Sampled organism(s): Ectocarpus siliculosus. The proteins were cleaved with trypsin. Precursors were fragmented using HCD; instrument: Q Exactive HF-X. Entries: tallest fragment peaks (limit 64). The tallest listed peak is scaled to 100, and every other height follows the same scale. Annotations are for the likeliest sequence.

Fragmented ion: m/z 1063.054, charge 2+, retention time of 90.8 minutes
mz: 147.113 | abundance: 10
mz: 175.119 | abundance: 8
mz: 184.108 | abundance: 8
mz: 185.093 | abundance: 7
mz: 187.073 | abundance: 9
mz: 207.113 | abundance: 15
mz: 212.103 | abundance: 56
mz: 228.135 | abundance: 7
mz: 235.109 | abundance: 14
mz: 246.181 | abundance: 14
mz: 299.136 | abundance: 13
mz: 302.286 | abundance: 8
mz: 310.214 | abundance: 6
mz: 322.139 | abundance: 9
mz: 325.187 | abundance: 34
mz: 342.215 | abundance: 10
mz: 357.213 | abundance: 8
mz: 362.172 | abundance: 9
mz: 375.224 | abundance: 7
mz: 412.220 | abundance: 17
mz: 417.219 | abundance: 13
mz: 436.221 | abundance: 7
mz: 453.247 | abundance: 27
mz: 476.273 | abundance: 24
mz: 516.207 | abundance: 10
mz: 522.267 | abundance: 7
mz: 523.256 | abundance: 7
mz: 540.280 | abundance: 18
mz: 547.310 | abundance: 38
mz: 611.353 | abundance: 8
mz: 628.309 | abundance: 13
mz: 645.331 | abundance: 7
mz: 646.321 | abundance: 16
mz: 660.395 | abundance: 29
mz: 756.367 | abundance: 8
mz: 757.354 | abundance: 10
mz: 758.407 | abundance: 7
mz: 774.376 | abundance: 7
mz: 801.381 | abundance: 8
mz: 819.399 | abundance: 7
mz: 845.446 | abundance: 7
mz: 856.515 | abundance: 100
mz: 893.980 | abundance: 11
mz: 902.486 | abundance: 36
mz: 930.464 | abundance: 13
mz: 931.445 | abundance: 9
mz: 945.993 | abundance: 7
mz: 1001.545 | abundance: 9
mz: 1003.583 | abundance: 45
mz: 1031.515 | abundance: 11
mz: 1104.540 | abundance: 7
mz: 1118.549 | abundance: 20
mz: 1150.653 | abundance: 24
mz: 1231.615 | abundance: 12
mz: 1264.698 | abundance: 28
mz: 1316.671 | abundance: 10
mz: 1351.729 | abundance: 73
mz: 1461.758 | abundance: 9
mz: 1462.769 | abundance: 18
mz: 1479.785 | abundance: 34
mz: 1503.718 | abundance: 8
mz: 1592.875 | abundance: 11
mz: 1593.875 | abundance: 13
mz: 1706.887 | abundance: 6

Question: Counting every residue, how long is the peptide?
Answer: The peptide has 19 residues.

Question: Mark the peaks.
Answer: y1+ 147.113; internal PN-CO 184.108; internal SP 185.093; a2+ 207.113; internal PN 212.103; internal NL 228.135; b2+ 235.109; y2+ 246.181; internal SPN 299.136; internal PVL 310.214; b3+ 322.139; internal PNL 325.187; y3-H2O+ 357.213; y3+ 375.224; internal SPNL 412.220; internal PNLQ 453.247; y4+ 476.273; b5-NH3+ 516.207; internal PNLQS 540.280; y5+ 547.310; b6-H2O+ 628.309; b6+ 646.321; y6+ 660.395; b7-H2O+ 756.367; b7-NH3+ 757.354; b7+ 774.376; y15-NH3++ 845.446; y8+ 856.515; y16-NH3++ 893.980; y16++ 902.486; y9+ 1003.583; y10+ 1150.653; y11+ 1264.698; y12+ 1351.729; y13-NH3+ 1462.769; y13+ 1479.785; y14+ 1592.875; y14+ isotope 1593.875

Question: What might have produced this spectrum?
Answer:
  SFSPNLQSNFFPVLATEVK - very high, 99%

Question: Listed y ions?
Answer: y1, y2, y3, y4, y5, y6, y8, y9, y10, y11, y12, y13, y14 and y16.